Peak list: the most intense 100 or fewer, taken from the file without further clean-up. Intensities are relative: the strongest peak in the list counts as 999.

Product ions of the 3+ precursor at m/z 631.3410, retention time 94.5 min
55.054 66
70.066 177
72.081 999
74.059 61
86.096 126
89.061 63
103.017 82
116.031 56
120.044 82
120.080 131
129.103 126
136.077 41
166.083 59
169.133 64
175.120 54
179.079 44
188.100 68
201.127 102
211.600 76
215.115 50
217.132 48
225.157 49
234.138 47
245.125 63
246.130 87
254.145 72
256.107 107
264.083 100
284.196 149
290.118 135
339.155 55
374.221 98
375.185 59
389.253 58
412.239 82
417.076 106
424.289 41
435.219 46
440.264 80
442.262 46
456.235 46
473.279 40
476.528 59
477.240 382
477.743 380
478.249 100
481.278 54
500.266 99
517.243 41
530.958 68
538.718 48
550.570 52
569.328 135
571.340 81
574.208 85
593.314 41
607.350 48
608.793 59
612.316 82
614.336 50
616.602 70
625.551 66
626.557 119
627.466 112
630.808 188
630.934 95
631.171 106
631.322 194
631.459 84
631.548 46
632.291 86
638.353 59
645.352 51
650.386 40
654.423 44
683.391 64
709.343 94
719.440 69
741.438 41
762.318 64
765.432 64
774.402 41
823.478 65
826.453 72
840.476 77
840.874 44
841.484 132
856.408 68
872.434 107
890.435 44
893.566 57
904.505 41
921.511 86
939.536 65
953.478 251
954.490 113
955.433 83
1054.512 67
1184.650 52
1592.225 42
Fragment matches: 74.059 y1++; 709.343 y6; 856.408 y7; 953.478 y8; 477.240 y8++; 284.196 b3; 569.328 b6; 840.476 b9; 939.536 b10; 129.103 y1-H2O; 645.352 y6-CH4SO; 765.432 b8-H2O; 70.066 Imm-P; 72.081 Imm-V; 86.096 Imm-L/I; 120.080 Imm-F; 477.743 y8++ M+1; 478.249 y8++ M+2
Interpretation: LGIGVELTGVPFNTM[Oxidation]LSK
Confidence in the match: 0.90
Runners-up: none
Calculated monoisotopic mass: 1891.0125 Da | Error: -6.0 ppm | Explained intensity: 37% | Bonds covered: 7 of 17

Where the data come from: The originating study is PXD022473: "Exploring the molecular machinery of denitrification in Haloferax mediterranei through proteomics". This sample is of Haloferax mediterranei ATCC 33500 origin. Sample details: strain: R-4 (ATCC 33500); material: membrane fraction (detergent micelles); genotype: wild type; treatment: anaerobic with 50 mM nitrate (denitrifying); time: 6 days anaerobic incubation; medium: 20% salt water with 0.5% yeast extract; extract: Triton X-100 solubilised membrane proteins; method: reversed-phase peptide LC, positive ESI QTOF, Auto MS/MS. The proteins had been digested by trypsin. The method of fragmentation was CID.